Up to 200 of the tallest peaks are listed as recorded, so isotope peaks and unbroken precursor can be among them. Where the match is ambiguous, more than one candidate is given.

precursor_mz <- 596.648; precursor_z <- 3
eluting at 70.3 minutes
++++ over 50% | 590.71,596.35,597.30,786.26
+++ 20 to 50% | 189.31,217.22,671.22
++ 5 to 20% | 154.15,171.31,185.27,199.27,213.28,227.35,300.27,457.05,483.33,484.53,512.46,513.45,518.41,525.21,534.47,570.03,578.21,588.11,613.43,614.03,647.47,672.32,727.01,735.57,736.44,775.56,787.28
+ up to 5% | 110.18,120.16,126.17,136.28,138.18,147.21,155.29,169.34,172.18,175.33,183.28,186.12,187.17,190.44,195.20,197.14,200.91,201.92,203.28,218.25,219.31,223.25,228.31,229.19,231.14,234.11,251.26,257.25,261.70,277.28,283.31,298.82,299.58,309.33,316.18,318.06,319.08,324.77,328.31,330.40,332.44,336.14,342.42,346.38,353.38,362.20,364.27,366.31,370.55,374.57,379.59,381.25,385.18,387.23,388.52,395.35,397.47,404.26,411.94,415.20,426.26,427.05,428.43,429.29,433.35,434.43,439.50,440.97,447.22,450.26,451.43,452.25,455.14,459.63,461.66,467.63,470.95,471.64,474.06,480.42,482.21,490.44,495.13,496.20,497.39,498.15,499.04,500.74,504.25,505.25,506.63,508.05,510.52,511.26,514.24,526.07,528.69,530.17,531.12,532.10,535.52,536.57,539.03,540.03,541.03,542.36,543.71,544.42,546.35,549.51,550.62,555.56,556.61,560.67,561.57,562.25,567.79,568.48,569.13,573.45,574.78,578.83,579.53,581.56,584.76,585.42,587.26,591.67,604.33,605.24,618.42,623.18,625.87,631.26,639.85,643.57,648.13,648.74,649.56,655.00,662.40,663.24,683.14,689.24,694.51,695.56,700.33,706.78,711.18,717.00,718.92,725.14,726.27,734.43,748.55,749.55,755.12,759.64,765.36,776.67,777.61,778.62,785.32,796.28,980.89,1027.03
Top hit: SETEDSILHQLFIVR selected as M+1
Assignment confidence: 0.90
Formula: C79H127N21O26 | Theoretical neutral mass: 1785.9261 Da | Matched intensity: 29% | Bond coverage: 8 of 14 | Precursor neutral mass: 1786.922 Da (M+1 peak)
Annotation:
110.18	Imm-H
189.31	a2
199.27	b2-H2O
217.22	b2
447.22	b4
457.05	y7 2+
534.47	y4
535.52	y4 iso1
590.71	p-H2O 3+
613.43	y10 2+
647.47	y5
671.22	y11 2+
735.57	y12 2+
775.56	y6
776.67	y6 iso1
786.26	y13 2+

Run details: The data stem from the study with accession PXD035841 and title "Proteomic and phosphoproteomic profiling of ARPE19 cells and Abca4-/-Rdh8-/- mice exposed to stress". The study covers Homo sapiens and Mus musculus. Enzyme used for proteolysis: trypsin. Spectra were acquired by HCD fragmentation; the instrument was Orbitrap Fusion Lumos. The fragment scans are low resolution (about ±0.5 m/z).